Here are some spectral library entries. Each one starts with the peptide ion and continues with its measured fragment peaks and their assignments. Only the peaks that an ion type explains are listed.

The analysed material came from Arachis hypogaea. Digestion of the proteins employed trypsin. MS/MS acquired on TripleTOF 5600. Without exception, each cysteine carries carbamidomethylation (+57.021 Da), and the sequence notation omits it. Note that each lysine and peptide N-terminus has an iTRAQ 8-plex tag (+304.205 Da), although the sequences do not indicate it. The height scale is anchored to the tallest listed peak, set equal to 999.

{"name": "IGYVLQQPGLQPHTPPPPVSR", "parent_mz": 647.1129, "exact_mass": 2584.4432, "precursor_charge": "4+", "ions": [[110.071, 575, "H immonium"], [136.076, 461, "Y immonium"], [175.120, 256, "y1"], [268.167, 228, "int(PGL)"], [305.212, 291, "whole tag"], [396.222, 250, "int(QPGL)"], [418.294, 376, "b1"], [441.244, 103, "y4-NH3"], [475.317, 999, "b2"], [538.299, 159, "y5-NH3"], [555.320, 160, "y5"], [610.391, 370, "a3"], [635.343, 98, "y6-NH3"], [638.370, 881, "b3"], [652.378, 137, "y6"], [709.448, 120, "a4"], [731.395, 148, "y14-H2O++"], [737.435, 630, "b4"], [749.444, 482, "y7"], [850.475, 251, "y8"], [850.533, 233, "b5"], [969.523, 115, "y9-H2O"], [1084.583, 546, "y10"], [1479.801, 165, "y14"]]}
Certainty: very strong, 99%

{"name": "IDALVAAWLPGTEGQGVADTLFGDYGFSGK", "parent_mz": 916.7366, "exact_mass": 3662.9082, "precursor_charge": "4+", "ions": [[136.076, 209, "Y immonium"], [159.092, 999, "W immonium"], [243.109, 64, "int(GQG)"], [305.210, 102, "whole tag"], [385.168, 65, "int(PGTE)"], [418.293, 227, "b1"], [451.315, 299, "y1"], [508.336, 324, "y2"], [533.330, 312, "b2"], [595.363, 289, "y3"], [604.368, 275, "b3"], [689.445, 110, "a4"], [717.444, 78, "b4"], [742.435, 96, "y4"], [797.388, 115, "y12-NH3++"], [799.465, 232, "y5"], [816.523, 264, "b5"], [887.537, 510, "b6"], [958.580, 61, "b7"], [962.535, 85, "y6"], [1134.555, 119, "y8"], [1144.667, 74, "b8"], [1204.089, 125, "y21++"], [1257.743, 172, "b9"], [1281.638, 72, "y9"]]}
Certainty: very strong, 99%

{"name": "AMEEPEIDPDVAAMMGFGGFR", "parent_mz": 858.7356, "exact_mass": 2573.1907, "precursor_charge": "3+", "ions": [[175.120, 301, "y1"], [274.121, 208, "int(AAM)"], [305.214, 225, "whole tag"], [312.149, 209, "y6-NH3++"], [328.116, 377, "int(DPD)"], [376.243, 274, "b1"], [436.237, 272, "y4"], [455.215, 547, "int(PEID)"], [507.286, 339, "b2"], [583.299, 247, "y5"], [636.324, 431, "b3"], [640.314, 797, "y6"], [765.372, 633, "b4"], [771.368, 549, "y7"], [902.410, 340, "y8"], [973.451, 588, "y9"], [991.467, 443, "b6"], [1044.490, 457, "y10"], [1104.547, 274, "b7"], [1143.563, 241, "y11"], [1219.587, 999, "b8"], [1355.622, 328, "y13"], [1431.667, 365, "b10"]]}
Certainty: strong, 90%